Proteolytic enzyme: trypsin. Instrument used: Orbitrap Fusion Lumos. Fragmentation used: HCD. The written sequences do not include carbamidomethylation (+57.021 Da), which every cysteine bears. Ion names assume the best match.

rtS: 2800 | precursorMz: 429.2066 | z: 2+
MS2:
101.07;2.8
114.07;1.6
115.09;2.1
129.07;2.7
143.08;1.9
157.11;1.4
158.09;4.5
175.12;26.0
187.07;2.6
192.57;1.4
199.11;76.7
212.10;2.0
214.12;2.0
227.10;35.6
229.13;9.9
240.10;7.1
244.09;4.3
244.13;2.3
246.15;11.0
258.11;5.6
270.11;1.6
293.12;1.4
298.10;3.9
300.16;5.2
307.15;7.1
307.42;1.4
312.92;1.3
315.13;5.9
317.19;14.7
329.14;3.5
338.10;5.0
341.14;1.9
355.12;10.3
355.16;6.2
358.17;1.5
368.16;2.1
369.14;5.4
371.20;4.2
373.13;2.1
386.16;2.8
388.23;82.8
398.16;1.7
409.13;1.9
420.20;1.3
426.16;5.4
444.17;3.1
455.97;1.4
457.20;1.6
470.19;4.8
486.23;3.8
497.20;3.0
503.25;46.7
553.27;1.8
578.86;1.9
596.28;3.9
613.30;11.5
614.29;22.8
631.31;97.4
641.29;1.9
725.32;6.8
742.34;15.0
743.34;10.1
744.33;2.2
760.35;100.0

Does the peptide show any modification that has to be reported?
No, there is none to report.

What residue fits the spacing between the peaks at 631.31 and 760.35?
The separation is 129.04, consistent with glutamate (E) at residue mass 129.04.

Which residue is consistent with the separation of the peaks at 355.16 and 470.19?
A gap of 115.03 fits aspartate (D), residue mass 115.03.

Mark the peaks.
175.12 (y1+ +R), 246.15 (y2+ +A), 317.19 (y3+ +A), 388.23 (y4+ +A), 503.25 (y5+ +D), 631.31 (y6+ +Q), 760.35 (y7+ +E), 227.10 (b2+ +PE), 355.16 (b3+ +Q), 470.19 (b4+ +D), 157.11 (y1-H2O+), 158.09 (y1-NH3+), 229.13 (y2-NH3+), 300.16 (y3-NH3+), 371.20 (y4-NH3+), 486.23 (y5-NH3+), 613.30 (y6-H2O+), 614.29 (y6-NH3+), 307.15 (y6-H2O++), 742.34 (y7-H2O+), 199.11 (a2+), 420.20 (prec-H2O++), 115.09 (int AA-CO), 143.08 (int AA), 187.07 (int DA), 214.12 (int AAA), 240.10 (int EQ-H2O), 244.09 (int QD), 258.11 (int EQ), 315.13 (int QDA), 329.14 (int DAAA), 355.12 (int EQD-H2O), 373.13 (int EQD), 386.16 (int QDAA), 444.17 (int EQDA), 101.07 (immonium Q)

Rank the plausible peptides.
1. PEQDAAAR: high

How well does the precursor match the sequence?
Theoretical m/z 429.2092; mass error -6.1 ppm.

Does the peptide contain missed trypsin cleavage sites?
Zero.

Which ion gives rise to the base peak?
m/z 760.35 is identified as y7+, representing the last 7 residues (EQDAAAR), charge 1+.